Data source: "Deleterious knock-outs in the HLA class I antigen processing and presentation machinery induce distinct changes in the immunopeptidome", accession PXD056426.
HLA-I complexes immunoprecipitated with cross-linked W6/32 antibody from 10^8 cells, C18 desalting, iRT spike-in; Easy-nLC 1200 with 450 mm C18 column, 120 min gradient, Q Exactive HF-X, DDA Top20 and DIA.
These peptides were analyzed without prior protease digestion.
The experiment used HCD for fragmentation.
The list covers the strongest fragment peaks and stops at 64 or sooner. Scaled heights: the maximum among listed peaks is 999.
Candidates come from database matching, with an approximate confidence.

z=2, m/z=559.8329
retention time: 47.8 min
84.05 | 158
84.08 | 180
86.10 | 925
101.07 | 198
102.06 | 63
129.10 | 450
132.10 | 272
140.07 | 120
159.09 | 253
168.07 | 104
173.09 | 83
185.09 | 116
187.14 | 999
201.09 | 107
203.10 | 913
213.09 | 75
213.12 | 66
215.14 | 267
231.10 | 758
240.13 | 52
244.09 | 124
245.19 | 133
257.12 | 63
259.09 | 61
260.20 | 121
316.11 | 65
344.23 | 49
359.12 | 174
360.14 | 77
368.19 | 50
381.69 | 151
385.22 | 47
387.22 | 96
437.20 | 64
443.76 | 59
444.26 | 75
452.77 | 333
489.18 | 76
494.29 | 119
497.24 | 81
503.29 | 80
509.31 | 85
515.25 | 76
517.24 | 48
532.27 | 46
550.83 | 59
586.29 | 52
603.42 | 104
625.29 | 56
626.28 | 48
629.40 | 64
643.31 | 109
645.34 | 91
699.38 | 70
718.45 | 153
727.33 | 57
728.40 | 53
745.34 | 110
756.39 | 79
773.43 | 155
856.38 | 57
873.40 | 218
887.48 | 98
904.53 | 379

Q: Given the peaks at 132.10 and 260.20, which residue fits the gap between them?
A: The interval measures 128.10 and matches lysine (K), residue mass 128.09.

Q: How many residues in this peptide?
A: The peptide has 9 residues.

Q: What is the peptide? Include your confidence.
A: TLWDKSKKL [0.99]

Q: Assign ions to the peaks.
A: 187.14 [a2], 86.10 [imm L/I], 904.53 [y7], 452.77 [y7^2], 132.10 [y1], 215.14 [b2], 159.09 [imm W], 84.08 [imm K-17], 718.45 [y6], 260.20 [y2], 494.29 [b8^2], 603.42 [y5], 509.31 [y8^2], 444.26 [y7-17^2], 443.76 [y7-18^2], 550.83 [precursor-18^2], 344.23 [int. KSK], 517.24 [int. WDKS]
Further peaks fit a co-eluting peptide: TEEEKQQIL [z=2] - 231.10 [b2], 245.19 [y2], 360.14 [b3], 489.18 [b4], 629.40 [y5], 745.34 [b6], 873.40 [b7], 887.48 [y7]